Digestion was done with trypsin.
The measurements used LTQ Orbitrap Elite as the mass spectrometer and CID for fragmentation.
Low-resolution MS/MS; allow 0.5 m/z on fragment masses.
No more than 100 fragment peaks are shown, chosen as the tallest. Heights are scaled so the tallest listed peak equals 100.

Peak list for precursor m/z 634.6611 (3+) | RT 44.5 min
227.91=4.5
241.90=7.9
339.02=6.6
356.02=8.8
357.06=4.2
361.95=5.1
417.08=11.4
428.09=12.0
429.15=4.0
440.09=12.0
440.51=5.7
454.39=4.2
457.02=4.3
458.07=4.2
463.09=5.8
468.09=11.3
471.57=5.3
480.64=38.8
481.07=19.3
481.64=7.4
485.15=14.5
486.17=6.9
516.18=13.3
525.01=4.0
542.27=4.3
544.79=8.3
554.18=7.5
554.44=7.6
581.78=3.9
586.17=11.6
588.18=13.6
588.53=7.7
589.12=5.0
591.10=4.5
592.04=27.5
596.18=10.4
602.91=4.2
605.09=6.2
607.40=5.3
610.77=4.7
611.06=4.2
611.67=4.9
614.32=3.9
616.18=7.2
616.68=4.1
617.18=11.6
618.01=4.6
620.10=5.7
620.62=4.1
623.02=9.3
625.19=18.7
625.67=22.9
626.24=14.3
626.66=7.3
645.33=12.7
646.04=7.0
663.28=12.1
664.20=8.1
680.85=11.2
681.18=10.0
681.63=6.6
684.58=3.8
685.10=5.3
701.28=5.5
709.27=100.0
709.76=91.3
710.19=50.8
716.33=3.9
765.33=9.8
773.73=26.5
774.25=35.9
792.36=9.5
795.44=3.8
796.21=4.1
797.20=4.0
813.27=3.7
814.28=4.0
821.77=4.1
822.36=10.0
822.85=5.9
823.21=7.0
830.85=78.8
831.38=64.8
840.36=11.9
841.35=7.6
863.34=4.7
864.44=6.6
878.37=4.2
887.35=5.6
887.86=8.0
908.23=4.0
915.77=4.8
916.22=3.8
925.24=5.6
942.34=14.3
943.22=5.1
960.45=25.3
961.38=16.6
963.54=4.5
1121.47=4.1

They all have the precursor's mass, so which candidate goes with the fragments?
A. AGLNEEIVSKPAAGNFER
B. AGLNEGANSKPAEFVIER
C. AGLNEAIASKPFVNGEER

B, i.e. AGLNEGANSKPAEFVIER. b and y ions matched in the spectrum: 13 for A, 25 for B and 11 for C.

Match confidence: confident
Labelled peaks: b4 = 356.02; y3 = 417.08; b5-NH3 = 468.09; y8(2+) = 480.64; b5 = 485.15; y4 = 516.18; b6 = 542.27; y9(2+) = 544.79; y10(2+) = 588.18; y16(3+) = 592.04; b7-NH3 = 596.18; y11(2+) or y5-H2O = 645.33; y5 = 663.28; y12(2+) = 680.85; y13(2+) = 709.76; y14(2+) = 774.25; y6 = 792.36; b9 = 814.28; y15(2+) = 830.85; y7 = 863.34; b17(2+) = 864.44; y16(2+) = 887.35; b10 = 942.34; b10+i = 943.22; y8 = 960.45; y8+i = 961.38